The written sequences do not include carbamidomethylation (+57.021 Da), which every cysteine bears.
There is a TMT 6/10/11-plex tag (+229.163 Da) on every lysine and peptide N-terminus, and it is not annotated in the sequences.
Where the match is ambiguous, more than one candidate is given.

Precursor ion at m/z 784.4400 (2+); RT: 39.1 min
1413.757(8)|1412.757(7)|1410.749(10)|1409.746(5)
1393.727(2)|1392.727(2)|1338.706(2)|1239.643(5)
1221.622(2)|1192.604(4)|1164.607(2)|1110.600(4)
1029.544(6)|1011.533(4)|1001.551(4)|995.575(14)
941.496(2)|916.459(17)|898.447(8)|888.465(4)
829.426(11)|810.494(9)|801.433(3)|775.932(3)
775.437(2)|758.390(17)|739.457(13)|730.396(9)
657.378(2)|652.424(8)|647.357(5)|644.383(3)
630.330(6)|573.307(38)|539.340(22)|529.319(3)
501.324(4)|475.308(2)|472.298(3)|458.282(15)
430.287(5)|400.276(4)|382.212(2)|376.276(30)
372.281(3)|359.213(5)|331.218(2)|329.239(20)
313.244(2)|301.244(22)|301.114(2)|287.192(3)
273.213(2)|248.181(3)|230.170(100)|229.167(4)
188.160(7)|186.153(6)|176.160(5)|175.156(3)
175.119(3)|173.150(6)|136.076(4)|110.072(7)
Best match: VEDGQASLYK (confident)
Modified residues: only the fixed ones; Elemental formula: C64[13C]8H116N14[15N]2O22; Calculated monoisotopic mass: 1566.8659 Da; Bonds covered: 9 of 9; Protein: Flavin-containing monooxygenase 1 (Fmo1, P50285); Residues: 345-354; Measured neutral mass: 1566.865 Da; Residues the ladder does not order: none
Ion assignments: intact tag = 230.170 | b3 = 573.307 | y1 = 376.276 | a1 = 301.244 | y2 = 539.340 | b1 = 329.239 | b5 = 758.390 | b7 = 916.459 | b2 = 458.282 | y7 = 995.575 | y4 = 739.457 | b6 = 829.426 | y5 = 810.494 | a5 = 730.396 | y3 = 652.424 | b7-H2O = 898.447 | b4 = 630.330 | b8 = 1029.544 | a2 = 430.287 | y9 = 1239.643 | y8 = 1110.600 | a7 = 888.465 | b9 = 1192.604 | Imm-Y = 136.076 | a8 = 1001.551 | b8-H2O = 1011.533 | a6 = 801.433 | p-NH3²⁺ = 775.932 | internal DGQ = 301.114 | p-H2O²⁺ = 775.437 | a9 = 1164.607 | y9-H2O = 1221.622

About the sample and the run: Sample species: Mus musculus. Sample conditions: material: skeletal muscle. Peptides were generated by digestion with trypsin. Spectrometer: Q Exactive HF.